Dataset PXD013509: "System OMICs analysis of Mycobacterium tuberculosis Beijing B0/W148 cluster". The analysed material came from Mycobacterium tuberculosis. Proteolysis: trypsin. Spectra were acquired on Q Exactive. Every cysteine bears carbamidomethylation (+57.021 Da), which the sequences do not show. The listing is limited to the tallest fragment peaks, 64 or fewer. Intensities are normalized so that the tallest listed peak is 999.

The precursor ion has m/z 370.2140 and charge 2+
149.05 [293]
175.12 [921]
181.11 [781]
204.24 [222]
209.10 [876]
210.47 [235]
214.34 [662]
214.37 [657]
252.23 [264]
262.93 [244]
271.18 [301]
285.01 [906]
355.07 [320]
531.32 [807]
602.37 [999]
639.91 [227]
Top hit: HATAALR
Match confidence: fairly high
Modified residues: none
Calculated monoisotopic mass: 738.4137 Da
Precursor mass error: -0.3 ppm
Backbone bonds with an ion: 3 of 6
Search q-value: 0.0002
Protein match: Mycocerosate synthase (mas, A0ABD4Q2W2)
Species: Mycobacterium tuberculosis
Precursor neutral mass: 738.413 Da
Order not shown by the fragments: T3-L6
Fragment matches: 175.12 = y1, 531.32 = y5, 602.37 = y6, 209.10 = b2, 271.18 = y2-NH3, 181.11 = a2